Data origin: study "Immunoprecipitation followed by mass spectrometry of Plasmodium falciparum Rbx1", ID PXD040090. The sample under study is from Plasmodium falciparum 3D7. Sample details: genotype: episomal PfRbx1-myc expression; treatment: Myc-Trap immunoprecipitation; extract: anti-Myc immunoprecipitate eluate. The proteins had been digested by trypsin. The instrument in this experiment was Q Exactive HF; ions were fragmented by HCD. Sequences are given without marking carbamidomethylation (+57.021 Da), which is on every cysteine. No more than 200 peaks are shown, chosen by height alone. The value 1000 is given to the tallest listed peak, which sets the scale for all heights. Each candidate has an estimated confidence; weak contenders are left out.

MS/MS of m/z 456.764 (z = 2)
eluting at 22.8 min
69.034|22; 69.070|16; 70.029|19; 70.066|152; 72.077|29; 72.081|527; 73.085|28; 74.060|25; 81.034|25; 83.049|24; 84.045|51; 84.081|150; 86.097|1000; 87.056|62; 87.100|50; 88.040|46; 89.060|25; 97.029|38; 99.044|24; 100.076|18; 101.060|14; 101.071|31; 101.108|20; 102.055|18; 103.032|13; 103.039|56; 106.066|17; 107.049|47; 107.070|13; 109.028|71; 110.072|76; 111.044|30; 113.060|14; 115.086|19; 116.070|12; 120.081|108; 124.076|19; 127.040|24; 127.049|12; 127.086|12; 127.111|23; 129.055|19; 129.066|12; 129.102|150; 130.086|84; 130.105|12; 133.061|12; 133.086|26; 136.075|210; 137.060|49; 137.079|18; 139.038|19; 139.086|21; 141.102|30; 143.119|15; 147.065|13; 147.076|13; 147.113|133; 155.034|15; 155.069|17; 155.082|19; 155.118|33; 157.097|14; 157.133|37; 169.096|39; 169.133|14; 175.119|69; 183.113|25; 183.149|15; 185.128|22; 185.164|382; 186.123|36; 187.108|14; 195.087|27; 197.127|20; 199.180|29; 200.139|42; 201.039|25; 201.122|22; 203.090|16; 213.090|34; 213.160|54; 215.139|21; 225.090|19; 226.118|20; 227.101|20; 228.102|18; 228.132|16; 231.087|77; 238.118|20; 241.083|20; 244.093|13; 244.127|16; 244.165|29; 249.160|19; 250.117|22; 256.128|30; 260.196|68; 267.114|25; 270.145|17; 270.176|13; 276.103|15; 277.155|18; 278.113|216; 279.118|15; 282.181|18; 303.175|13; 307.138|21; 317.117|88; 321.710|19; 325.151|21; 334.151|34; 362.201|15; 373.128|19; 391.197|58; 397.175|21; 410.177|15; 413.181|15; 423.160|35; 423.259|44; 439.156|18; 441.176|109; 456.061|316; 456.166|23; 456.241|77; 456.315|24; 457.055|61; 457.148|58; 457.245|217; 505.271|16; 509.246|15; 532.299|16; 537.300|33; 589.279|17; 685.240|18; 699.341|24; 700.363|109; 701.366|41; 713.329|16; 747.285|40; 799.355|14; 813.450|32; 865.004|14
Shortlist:
- VIYNYLK | high, 99%
Modified residues: none | Chemical formula: C45H69N9O11 | Theoretical neutral mass: 911.5117 Da | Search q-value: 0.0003 | Protein: 26S proteasome regulatory subunit RPN6 (PF3D7_1402300, Q8IM66) | Location: 562-568
What each peak is:
ion	m/z
y1	147.113
y2	260.196
y3	423.259
y4	537.300
y5	700.363
y6	813.450
b2	213.160
y1-H2O	129.102
y1-NH3	130.086
a2	185.164
internal IY-CO	249.160
internal YN-CO	250.117
internal IY	277.155
internal YN	278.113
internal IYN	391.197
internal YNY	441.176
imm(V)	72.081
imm(K-NH3)	84.081
imm(L/I)	86.097
imm(N)	87.056
imm(K)	101.108
imm(Y)	136.075
imm(V) 13C	73.085
imm(L/I) 13C	87.100
y1-H2O 13C	130.105
imm(Y) 13C	137.079
internal YN 13C	279.118
y5 13C	701.366